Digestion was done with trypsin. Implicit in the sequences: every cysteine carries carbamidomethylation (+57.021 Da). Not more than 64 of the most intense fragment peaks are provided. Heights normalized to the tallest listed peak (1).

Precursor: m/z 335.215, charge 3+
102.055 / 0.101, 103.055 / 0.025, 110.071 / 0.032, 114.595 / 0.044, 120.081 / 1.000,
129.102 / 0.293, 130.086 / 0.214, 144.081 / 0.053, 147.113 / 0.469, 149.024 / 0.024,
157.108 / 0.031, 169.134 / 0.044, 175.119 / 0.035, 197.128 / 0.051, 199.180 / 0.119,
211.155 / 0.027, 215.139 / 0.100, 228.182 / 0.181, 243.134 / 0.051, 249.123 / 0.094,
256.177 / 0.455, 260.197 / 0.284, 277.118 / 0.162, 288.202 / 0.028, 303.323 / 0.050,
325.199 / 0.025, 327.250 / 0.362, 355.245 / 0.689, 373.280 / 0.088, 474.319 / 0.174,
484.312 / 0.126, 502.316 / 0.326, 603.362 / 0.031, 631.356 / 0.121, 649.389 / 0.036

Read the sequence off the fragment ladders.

The precursor is at m/z 335.215, its charge is 3+, and its neutral mass is 1002.623 Da.

y ladder, read from the C-terminal end, beginning with water plus a proton (19.018):
y1 147.113: +128.095 = K
y2 260.197: +113.084 = L/I
y3 373.280: +113.083 = L/I
y5 649.389: +276.109 = a gap consistent with E + F
MH+ - last y ion: 354.24 = unidentified residues

b series, N-terminal residue first, counted from a proton (1.007):
b2 256.177: +255.170 = a gap consistent with R + V
b3 355.245: +99.068 = V
b4 502.316: +147.071 = F
b5 631.356: +129.040 = E
Beyond the last b ion, up to the whole peptide (MH+, less water): 354.26 = unidentified residues

From these steps alone: {255.170}VFELLK. Mass does not tell L from I, so L stands for either.

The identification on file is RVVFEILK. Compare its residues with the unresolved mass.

255.170 = RV (calculated 255.170)
Peptide mass: 1002.623 Da (calculated).

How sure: 0.99
Peaks accounted for: 102.055 -> immonium E, 120.081 -> b2-NH3²⁺, 129.102 -> y1-H2O, 130.086 -> y1-NH3, 147.113 -> y1, 215.139 -> internal EI-CO, 228.182 -> a2, 243.134 -> internal EI, 249.123 -> internal FE-CO, 256.177 -> b2, 260.197 -> y2, 277.118 -> internal FE, 325.199 -> y5²⁺, 327.250 -> a3, 355.245 -> b3, 373.280 -> y3, 474.319 -> a4, 484.312 -> y4-H2O, 502.316 -> b4, 603.362 -> a5, 631.356 -> b5, 649.389 -> y5